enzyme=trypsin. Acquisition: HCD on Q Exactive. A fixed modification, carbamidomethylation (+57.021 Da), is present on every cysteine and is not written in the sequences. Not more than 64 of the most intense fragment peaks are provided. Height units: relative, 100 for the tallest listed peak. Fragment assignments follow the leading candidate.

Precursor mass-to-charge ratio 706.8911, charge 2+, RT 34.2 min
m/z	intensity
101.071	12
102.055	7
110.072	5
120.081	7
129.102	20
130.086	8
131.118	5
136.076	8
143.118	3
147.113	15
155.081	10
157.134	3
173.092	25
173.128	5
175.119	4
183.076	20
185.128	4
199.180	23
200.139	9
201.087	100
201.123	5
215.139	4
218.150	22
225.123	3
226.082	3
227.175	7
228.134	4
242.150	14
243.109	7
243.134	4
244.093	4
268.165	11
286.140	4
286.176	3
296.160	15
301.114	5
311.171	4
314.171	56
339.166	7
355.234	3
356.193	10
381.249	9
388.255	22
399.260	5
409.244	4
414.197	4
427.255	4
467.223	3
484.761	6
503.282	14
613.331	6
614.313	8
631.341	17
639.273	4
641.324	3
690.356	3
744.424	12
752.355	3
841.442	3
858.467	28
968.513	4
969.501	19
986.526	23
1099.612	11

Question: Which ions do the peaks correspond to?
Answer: y1 +K at 147.113, y2 +A at 218.150, y4 +GI at 388.255, y5 +D at 503.282, y6 +Q at 631.341, y7 +I at 744.424, y8 +N at 858.467, y9 +Q at 986.526, y10 +I at 1099.612, b2 +EA at 201.087, b3 +L at 314.171, b4 +I at 427.255, y1-18 at 129.102, y1-17 at 130.086, y2-18 at 200.139, y2-17 at 201.123, y6-18 at 613.331, y6-17 at 614.313, y8-17 at 841.442, y9-18 at 968.513, y9-17 at 969.501, y9-18^2 at 484.761, b2-18 at 183.076, b3-18 at 296.160, b4-18 at 409.244, a1 at 102.055, a2 at 173.092, a3 at 286.176, a4 at 399.260, internal-AL-28 at 157.134, internal-AL at 185.128, internal-LI-28 at 199.180, internal-LI at 227.175, internal-NI at 228.134, internal-IQ at 242.150, internal-QN at 243.109, internal-QD at 244.093, internal-DGI at 286.140, internal-QDG at 301.114, internal-LIQ at 355.234, internal-IQN at 356.193, internal-IQDG at 414.197, imm(Q) at 101.071

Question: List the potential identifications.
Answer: EALIQNIQDGIAK
How sure: 0.99

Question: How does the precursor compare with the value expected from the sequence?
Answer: Calculation gives m/z 706.8908, hence an error of +0.4 ppm.

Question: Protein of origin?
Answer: ATP-dependent 6-phosphofructokinase (pfkA, B6EMS4), residues 200 to 212.

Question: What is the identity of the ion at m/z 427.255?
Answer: m/z 427.255 is identified as b4, representing the first 4 residues (EALI), charge 1+.